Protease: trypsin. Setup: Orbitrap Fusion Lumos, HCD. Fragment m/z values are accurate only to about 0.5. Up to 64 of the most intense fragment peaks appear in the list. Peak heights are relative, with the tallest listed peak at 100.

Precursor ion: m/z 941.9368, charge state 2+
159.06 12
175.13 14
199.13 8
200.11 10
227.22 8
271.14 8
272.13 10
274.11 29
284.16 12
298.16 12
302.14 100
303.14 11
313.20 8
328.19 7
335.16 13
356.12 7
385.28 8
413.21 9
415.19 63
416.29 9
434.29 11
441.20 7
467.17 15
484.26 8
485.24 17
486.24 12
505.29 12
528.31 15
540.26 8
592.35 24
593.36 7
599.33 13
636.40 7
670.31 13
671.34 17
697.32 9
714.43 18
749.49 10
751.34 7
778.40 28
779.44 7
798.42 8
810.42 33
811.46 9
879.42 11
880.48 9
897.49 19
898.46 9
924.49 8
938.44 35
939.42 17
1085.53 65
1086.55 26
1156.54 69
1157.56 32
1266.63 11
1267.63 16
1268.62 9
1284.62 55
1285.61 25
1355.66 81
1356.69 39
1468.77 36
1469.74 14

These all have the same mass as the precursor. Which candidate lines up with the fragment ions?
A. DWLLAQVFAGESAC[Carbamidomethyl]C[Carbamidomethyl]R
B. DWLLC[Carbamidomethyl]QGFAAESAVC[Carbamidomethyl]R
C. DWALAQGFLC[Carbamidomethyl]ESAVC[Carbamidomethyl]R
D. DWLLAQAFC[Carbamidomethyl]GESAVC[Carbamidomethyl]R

Answer: D
The matched b and y ions number 10 for A, 10 for B, 8 for C and 17 for D.

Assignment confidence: 99%
Explained peaks: 159.06 [imm(W)], 175.13 [y1], 274.11 [a2], 284.16 [b2-H2O], 302.14 [b2], 335.16 [y2], 415.19 [b3], 434.29 [y3], 505.29 [y4], 528.31 [b4], 592.35 [y5], 593.36 [y5 isotope], 599.33 [b5], 778.40 [y7], 779.44 [y7 isotope], 798.42 [b7], 938.44 [y8], 939.42 [y8 isotope], 1085.53 [y9], 1086.55 [y9 isotope], 1156.54 [y10], 1157.56 [y10 isotope], 1266.63 [y11-H2O], 1267.63 [y11-NH3], 1268.62 [y11-NH3 isotope], 1284.62 [y11], 1285.61 [y11 isotope], 1355.66 [y12], 1356.69 [y12 isotope], 1468.77 [y13], 1469.74 [y13 isotope]